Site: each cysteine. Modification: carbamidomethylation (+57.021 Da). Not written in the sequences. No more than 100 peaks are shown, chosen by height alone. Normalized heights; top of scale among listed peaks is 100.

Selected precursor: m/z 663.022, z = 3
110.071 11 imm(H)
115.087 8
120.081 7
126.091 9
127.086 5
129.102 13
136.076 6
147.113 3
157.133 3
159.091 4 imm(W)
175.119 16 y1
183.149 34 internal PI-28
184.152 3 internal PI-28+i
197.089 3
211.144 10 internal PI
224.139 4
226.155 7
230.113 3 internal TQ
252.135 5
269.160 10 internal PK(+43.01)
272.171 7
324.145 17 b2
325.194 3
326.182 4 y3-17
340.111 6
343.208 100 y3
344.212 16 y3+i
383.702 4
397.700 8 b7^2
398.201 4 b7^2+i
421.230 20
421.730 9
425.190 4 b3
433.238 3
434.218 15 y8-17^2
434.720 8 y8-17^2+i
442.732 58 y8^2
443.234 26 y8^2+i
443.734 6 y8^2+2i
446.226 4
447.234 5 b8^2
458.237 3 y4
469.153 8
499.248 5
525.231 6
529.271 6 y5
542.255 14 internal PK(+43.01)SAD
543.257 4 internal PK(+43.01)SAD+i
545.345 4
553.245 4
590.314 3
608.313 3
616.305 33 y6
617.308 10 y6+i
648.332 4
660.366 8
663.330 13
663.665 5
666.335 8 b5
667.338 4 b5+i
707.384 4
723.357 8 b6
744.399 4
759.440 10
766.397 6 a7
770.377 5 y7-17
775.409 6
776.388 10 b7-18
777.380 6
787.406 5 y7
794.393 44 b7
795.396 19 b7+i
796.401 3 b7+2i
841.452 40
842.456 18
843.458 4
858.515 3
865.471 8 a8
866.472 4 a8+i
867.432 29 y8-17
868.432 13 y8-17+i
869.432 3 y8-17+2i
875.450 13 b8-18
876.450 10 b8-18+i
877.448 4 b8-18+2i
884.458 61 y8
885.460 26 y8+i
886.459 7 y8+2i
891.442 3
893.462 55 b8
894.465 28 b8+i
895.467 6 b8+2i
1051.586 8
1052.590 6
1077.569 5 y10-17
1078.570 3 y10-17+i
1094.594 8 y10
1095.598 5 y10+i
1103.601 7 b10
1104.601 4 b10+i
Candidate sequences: {"WHTQLGAVPIPK(+43.01)SADPAR": "strong"}
Explained intensity: 74%
Cleavages seen: 13 of 17
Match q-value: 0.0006
Protein's organism: Streptomyces coelicolor
Measured neutral mass: 1986.044 Da
Stretches of unproven order: W1-H2, Q4-L5, P9-I10, P16-A17

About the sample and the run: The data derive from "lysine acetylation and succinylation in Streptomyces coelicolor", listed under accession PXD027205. Source species: Streptomyces coelicolor. Conditions of this sample: strain: M145; material: mycelium cells; medium: TSB with 50 mM glucose; time: log phase, 2 days. Peptides were generated by digestion with trypsin. Fragment spectra were generated by HCD and measured on Q Exactive HF-X.